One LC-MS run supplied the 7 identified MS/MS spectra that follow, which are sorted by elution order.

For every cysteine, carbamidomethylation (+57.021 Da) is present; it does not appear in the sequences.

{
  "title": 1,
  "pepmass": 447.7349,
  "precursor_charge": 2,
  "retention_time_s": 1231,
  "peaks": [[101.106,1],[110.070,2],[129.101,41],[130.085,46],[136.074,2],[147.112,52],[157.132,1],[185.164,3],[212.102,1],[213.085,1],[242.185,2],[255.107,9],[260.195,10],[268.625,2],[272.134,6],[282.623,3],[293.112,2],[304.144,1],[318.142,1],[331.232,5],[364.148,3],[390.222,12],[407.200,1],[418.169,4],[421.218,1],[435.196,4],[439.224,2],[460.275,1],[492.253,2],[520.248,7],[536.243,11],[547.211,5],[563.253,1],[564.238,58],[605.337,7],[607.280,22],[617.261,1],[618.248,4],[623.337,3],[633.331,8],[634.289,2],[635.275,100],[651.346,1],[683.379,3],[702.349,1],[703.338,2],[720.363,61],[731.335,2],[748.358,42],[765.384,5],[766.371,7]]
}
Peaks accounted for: {"147.11": "y1", "260.20": "y2", "331.23": "y3", "460.28": "y4", "623.34": "y5", "390.22": "y6++", "272.13": "b2", "435.20": "b3", "564.24": "b4", "282.62": "b4++", "635.28": "b5", "318.14": "b5++", "748.36": "b6", "129.10": "y1-H2O", "130.09": "y1-NH3", "242.19": "y2-H2O", "255.11": "b2-NH3", "418.17": "b3-NH3", "547.21": "b4-NH3", "617.26": "b5-H2O", "618.25": "b5-NH3", "731.34": "b6-NH3", "407.20": "a3", "536.24": "a4", "607.28": "a5", "720.36": "a6", "439.22": "prec-NH3++", "293.11": "int(YE)", "364.15": "int(YEA)", "520.25": "int(RYEA)", "101.11": "immonium K", "136.07": "immonium Y"}
Hits:
1. DRYEALK (0.99)

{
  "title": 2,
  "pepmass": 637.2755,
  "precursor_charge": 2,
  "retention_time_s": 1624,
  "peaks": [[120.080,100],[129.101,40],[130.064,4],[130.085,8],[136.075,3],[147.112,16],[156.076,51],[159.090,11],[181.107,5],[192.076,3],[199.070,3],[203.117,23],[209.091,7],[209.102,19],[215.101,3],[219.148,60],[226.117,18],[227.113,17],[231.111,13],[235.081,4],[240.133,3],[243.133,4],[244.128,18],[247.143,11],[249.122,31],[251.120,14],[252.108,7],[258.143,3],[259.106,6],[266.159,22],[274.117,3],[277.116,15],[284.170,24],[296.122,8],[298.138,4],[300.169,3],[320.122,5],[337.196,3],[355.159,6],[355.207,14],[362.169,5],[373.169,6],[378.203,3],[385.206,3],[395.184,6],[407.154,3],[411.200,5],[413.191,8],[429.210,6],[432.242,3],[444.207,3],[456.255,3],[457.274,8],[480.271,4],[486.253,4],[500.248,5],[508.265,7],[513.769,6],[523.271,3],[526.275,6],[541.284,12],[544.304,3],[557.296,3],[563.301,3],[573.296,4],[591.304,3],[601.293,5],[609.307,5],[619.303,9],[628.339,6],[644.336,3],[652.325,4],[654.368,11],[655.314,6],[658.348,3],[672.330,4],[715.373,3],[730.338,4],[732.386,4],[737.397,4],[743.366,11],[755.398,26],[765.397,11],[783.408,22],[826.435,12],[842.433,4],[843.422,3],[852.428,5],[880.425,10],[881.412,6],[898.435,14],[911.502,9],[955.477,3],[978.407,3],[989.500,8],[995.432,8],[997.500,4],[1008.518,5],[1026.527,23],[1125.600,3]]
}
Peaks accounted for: {"147.11": "y1", "432.24": "y4", "652.33": "y6", "995.43": "y9", "129.10": "y1-H2O", "130.09": "y1-NH3", "978.41": "y9-NH3", "251.12": "a2", "120.08": "immonium F", "136.08": "immonium Y"}
Hits:
1. FMNDNGYDAVK (0.99)

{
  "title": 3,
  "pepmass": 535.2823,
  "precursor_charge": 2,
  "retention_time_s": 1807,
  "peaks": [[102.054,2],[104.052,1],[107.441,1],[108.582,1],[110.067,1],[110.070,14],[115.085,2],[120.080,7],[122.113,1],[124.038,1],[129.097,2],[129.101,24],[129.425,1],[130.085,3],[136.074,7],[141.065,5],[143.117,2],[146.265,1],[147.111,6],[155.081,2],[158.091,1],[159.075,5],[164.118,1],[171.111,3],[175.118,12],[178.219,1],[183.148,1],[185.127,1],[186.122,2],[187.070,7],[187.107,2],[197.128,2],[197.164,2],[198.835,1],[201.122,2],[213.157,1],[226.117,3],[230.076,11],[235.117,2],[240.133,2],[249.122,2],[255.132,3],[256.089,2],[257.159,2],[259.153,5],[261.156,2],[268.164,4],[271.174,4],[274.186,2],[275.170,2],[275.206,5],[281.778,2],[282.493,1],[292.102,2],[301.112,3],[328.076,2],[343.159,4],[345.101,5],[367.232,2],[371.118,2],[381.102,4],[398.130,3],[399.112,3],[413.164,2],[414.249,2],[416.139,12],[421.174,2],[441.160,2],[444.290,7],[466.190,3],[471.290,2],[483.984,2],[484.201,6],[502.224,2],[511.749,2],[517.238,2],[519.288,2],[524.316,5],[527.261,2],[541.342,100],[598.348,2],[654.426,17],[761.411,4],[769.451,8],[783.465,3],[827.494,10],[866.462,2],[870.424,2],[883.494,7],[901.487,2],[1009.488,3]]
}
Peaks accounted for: {"175.12": "y1", "274.19": "y2", "444.29": "y4", "541.34": "y5", "271.17": "y5++", "654.43": "y6", "769.45": "y7", "883.49": "y8", "187.07": "b2", "301.11": "b3", "416.14": "b4", "158.09": "y1-NH3", "257.16": "y2-NH3", "524.32": "y5-NH3", "866.46": "y8-NH3", "398.13": "b4-H2O", "399.11": "b4-NH3", "159.08": "a2", "143.12": "int(GI-CO)", "155.08": "int(PG)", "171.11": "int(GI)", "213.16": "int(IV)", "230.08": "int(DN)", "268.16": "int(LPG)", "343.16": "int(NDL)", "345.10": "int(DND)", "367.23": "int(PGIV)"}
Hits:
1. ADNDLPGIVR (0.99)

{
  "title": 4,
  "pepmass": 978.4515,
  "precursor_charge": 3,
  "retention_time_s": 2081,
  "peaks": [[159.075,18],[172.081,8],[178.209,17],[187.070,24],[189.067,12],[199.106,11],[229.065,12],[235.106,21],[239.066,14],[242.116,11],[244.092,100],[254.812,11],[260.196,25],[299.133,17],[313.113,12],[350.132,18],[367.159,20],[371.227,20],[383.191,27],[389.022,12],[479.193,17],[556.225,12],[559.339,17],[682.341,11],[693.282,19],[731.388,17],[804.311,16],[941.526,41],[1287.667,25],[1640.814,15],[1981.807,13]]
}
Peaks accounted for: {"260.20": "y2", "559.34": "y5", "731.39": "y7", "941.53": "y9", "1287.67": "y13", "187.07": "b2", "244.09": "b3", "371.23": "y3-H2O", "159.08": "a2", "189.07": "int(GM)", "199.11": "int(TP)", "383.19": "int(PLGD)", "556.23": "int(PEDVD)", "693.28": "int(PEDVDH)"}
Hits:
1. DAGMNPEDVDHINTHGTSTPLGDVAELK (0.90)

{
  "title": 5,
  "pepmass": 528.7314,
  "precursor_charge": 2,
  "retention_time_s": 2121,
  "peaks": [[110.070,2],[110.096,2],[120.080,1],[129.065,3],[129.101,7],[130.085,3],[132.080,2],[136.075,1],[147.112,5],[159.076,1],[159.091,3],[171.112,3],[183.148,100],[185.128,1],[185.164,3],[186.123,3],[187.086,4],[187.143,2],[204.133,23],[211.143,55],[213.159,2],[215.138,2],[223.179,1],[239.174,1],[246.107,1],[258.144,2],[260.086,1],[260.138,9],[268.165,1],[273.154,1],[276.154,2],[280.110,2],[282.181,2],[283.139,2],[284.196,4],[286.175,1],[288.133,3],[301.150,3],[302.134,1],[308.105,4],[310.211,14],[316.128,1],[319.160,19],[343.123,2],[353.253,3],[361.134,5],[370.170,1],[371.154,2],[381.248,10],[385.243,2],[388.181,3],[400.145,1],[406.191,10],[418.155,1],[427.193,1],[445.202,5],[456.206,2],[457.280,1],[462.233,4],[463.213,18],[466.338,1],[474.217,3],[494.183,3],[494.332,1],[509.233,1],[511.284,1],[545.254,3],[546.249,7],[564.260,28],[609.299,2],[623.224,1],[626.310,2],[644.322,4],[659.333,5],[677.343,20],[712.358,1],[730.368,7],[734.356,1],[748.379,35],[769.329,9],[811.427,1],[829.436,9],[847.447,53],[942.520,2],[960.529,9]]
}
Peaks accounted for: {"147.11": "y1", "276.15": "y2", "462.23": "y3", "609.30": "y4", "769.33": "y5", "288.13": "b2", "129.10": "y1-H2O", "130.09": "y1-NH3", "258.14": "y2-H2O", "445.20": "y3-NH3", "260.14": "a2", "120.08": "immonium F", "159.09": "immonium W"}
Hits:
1. TWCFWEK (0.90)

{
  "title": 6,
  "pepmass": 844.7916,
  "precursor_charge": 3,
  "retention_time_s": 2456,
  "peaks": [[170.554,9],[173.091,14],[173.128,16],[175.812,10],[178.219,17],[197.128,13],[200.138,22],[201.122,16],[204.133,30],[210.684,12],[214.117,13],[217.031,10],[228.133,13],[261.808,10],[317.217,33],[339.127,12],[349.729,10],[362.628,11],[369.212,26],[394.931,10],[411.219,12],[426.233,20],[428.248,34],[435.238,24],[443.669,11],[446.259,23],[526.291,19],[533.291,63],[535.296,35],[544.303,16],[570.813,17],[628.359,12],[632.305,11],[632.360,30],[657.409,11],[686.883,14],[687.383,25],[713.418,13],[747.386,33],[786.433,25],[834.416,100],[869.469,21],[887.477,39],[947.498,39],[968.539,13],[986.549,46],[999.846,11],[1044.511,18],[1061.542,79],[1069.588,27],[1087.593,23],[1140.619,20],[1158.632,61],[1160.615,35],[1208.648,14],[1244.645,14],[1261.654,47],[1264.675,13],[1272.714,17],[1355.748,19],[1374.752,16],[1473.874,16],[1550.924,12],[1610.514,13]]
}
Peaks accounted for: {"204.13": "y2", "317.22": "y3", "446.26": "y4", "533.29": "y5", "632.36": "y6", "747.39": "y7", "834.42": "y8", "947.50": "y9", "1061.54": "y10", "1160.62": "y11", "1261.65": "y12", "1374.75": "y13", "428.25": "b4", "628.36": "b6", "786.43": "b8", "887.48": "b9", "986.55": "b10", "1087.59": "b11", "544.30": "b11++", "1158.63": "b12", "686.88": "b14++", "1044.51": "y10-NH3", "411.22": "b4-NH3", "869.47": "b9-H2O", "435.24": "b9-H2O++", "968.54": "b10-H2O", "1069.59": "b11-H2O", "535.30": "b11-H2O++", "1140.62": "b12-H2O", "570.81": "b12-H2O++", "1355.75": "b14-NH3", "173.09": "int(TA)", "173.13": "int(SL-CO)", "200.14": "int(NI-CO)", "201.12": "int(SL)", "214.12": "int(VN)", "228.13": "int(NI)"}
Hits:
1. KVAESLGTTVTALTVNISDVSELGK (0.99)

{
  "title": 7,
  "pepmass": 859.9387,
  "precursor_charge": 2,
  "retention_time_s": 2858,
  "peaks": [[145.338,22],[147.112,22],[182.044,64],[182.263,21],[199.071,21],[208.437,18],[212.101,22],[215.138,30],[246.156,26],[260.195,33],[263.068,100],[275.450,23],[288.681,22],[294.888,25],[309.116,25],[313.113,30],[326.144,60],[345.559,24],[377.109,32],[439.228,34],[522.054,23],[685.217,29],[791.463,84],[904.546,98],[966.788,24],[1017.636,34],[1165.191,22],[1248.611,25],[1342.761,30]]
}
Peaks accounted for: {"147.11": "y1", "260.20": "y2", "791.46": "y7", "904.55": "y8", "1017.64": "y9", "1342.76": "y12", "263.07": "b2", "377.11": "b3", "199.07": "b2-CH4SO", "313.11": "b3-CH4SO", "685.22": "b6-NH3", "212.10": "int(NP)", "215.14": "int(IT)", "326.14": "int(NPN)", "439.23": "int(PNNI)"}
Hits:
1. DM[Oxidation]NPNNIITLMSVLK (0.99)

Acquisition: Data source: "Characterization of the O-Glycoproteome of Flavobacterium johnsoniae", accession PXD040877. The sample under study is from Flavobacterium johnsoniae UW101. The sample: strain: UW101; material: soluble fraction; extract: SDS-PAGE gel bands, trypsin digest. Cleavage enzyme: trypsin. Run on Orbitrap Fusion Lumos.